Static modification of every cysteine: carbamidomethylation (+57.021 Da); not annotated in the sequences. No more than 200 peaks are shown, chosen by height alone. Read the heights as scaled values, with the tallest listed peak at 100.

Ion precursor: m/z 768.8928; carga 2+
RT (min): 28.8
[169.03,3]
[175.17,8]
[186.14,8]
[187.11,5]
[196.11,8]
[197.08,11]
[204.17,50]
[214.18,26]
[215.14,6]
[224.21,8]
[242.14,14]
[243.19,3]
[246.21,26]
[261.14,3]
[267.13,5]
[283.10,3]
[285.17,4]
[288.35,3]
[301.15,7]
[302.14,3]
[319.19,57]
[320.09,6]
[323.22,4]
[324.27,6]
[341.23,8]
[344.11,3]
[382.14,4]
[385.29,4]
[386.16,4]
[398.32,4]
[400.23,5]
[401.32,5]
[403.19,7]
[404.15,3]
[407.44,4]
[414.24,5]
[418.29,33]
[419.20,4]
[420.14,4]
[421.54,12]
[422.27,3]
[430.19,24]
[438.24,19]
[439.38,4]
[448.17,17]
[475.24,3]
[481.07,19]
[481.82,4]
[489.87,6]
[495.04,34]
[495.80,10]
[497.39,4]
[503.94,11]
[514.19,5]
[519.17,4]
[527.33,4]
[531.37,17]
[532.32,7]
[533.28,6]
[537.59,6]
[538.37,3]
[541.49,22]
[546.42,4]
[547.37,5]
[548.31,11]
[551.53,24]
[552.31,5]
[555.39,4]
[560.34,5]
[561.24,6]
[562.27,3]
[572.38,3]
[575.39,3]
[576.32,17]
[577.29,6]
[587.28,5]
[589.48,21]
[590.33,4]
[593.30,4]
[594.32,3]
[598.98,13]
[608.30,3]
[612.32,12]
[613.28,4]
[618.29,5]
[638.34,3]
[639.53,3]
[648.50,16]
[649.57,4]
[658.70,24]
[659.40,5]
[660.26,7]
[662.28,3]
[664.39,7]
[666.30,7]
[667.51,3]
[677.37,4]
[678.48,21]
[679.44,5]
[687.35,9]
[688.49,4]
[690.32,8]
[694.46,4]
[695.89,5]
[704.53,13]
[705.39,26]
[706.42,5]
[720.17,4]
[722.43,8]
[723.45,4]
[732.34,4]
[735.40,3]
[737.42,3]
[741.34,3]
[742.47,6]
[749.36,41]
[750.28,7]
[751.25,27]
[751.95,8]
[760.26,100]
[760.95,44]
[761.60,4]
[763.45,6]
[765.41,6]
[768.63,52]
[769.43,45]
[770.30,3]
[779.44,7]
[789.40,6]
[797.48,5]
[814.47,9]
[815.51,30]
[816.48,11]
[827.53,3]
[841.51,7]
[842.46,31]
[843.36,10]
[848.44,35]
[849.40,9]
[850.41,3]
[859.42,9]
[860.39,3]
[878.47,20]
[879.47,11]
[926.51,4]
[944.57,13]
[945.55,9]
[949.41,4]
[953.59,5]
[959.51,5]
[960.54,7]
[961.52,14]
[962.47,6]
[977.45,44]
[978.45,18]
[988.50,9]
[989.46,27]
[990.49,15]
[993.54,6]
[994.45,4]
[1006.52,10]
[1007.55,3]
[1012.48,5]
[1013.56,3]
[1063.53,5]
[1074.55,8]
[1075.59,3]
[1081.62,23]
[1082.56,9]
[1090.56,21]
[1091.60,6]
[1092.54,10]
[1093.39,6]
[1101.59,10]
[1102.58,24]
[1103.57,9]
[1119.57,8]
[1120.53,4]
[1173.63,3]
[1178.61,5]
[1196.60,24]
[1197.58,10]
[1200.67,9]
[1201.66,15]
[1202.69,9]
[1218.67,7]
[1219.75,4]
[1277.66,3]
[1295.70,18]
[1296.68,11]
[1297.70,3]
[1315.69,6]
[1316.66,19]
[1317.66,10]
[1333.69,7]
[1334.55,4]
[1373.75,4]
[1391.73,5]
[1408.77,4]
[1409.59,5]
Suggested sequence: QLVDHEHFLVN(deam)GK
Assignment confidence: very strong
Calculated monoisotopic mass: 1535.7732 Da
Mass error: -1.4 ppm
Share of listed intensity explained: 47%
Backbone bonds with an ion: 11 of 12
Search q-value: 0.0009
Precursor neutral mass: 1535.771 Da
Fragment annotation:
186.14,y2-H2O
204.17,y2
214.18,a2
224.21,b2-H2O
242.14,b2
301.15,y3-H2O
319.19,y3
323.22,b3-H2O
324.27,b3-NH3
341.23,b3
400.23,y4-H2O
418.29,y4
419.20,y4 13C
438.24,b4-H2O
503.94,b8++
531.37,y5
532.32,y5 13C
541.49,y9++
575.39,b5-H2O
576.32,b5-NH3
577.29,b5-NH3 13C
593.30,b5
598.98,y10++
648.50,y11++
678.48,y6
679.44,y6 13C
705.39,b6-NH3
706.42,b6-NH3 13C
722.43,b6
723.45,b6 13C
760.26,p-H2O++
815.51,y7
816.48,y7 13C
841.51,b7-H2O
842.46,b7-NH3
843.36,b7-NH3 13C
859.42,b7
860.39,b7 13C
926.51,y8-H2O
944.57,y8
945.55,y8 13C
988.50,b8-H2O
989.46,b8-NH3
990.49,b8-NH3 13C
1006.52,b8
1007.55,b8 13C
1063.53,y9-H2O
1081.62,y9
1082.56,y9 13C
1101.59,b9-H2O
1102.58,b9-NH3
1103.57,b9-NH3 13C
1119.57,b9
1120.53,b9 13C
1178.61,y10-H2O
1196.60,y10
1197.58,y10 13C
1200.67,b10-H2O
1201.66,b10-NH3
1202.69,b10-NH3 13C
1218.67,b10
1219.75,b10 13C
1277.66,y11-H2O
1295.70,y11
1296.68,y11 13C
1315.69,b11-H2O
1316.66,b11-NH3
1317.66,b11-NH3 13C
1333.69,b11
1334.55,b11 13C
1391.73,y12-NH3
1408.77,y12

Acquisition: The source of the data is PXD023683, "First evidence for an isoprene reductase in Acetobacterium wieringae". Sample details: organism: enrichment culture (Acetobacterium wieringae and Comamonas sp.); material: cells; medium: H2/bicarbonate minimal medium; treatment: isoprene; time: 10 days. Proteins were subjected to digestion with trypsin. Spectra were recorded on Orbitrap Fusion Lumos using HCD fragmentation. Fragment masses are of low resolution, good to about 0.5 m/z.